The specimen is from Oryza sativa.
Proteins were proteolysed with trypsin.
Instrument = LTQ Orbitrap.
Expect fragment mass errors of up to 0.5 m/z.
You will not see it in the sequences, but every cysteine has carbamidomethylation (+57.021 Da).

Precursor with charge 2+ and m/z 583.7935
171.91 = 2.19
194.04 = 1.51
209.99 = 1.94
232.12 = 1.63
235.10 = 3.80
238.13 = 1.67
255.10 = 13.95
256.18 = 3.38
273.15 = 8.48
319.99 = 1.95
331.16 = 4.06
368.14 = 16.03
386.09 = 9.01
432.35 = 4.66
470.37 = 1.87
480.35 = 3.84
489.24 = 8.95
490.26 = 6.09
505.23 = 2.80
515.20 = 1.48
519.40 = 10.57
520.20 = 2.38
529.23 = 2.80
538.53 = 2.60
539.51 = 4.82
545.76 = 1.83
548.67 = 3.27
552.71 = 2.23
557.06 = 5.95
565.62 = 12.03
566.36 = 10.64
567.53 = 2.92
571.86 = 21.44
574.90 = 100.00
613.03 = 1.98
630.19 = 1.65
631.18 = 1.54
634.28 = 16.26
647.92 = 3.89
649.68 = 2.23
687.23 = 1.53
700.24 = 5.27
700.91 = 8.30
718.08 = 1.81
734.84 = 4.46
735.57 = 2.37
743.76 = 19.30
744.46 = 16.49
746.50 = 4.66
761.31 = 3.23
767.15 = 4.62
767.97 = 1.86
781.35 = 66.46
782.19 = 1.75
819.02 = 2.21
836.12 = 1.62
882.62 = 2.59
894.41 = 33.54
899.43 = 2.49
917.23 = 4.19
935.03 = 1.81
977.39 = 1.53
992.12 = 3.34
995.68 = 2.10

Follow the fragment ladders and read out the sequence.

Precursor: m/z 583.7935; charge: 2+; neutral mass: 1165.572 Da.

From a start of water plus a proton (19.018), the y ions read from the C-terminal end:
y2 232.12: +213.10 = a gap, perhaps G + R, or N + V
y3 331.16: +99.04 = V
y4 432.35: +101.19 = T
y5 519.40: +87.05 = S
y6 634.28: +114.88 = D
y7 781.35: +147.07 = F
y8 894.41: +113.06 = L/I
y9 995.68: +101.27 = T
Subtracting the last y ion from MH+: 170.90 = a gap, perhaps G + N

b fragments, read from the N-terminus, starting with one proton (1.007):
b2 171.91: +170.90 = a gap, perhaps G + N
b3 273.15: +101.24 = T
b4 386.09: +112.94 = L/I

Partial sequence: [gap 170.90]TLFDSTV[gap 213.10]. Leu and Ile weigh the same, so both are written L.

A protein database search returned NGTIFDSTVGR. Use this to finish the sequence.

- NG: calculated 171.064, observed 170.90
- GR: calculated 213.123, observed 213.10
Its calculated mass is 1165.573 Da, and the precursor gives 1165.572.

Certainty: confident, 99%
Fragment matches:
- 574.90: precursor-H2O^2+
- 781.35: y7
- 894.41: y8
- 634.28: y6
- 368.14: b4-H2O
- 255.10: b3-H2O
- 519.40: y5
- 386.09: b4
- 489.24: y9-H2O^2+
- 273.15: b3
- 432.35: y4
- 331.16: y3
- 505.23: a5
- 520.20: y5 isotope
- 171.91: b2
- 995.68: y9
- 782.19: y7 isotope
- 232.12: y2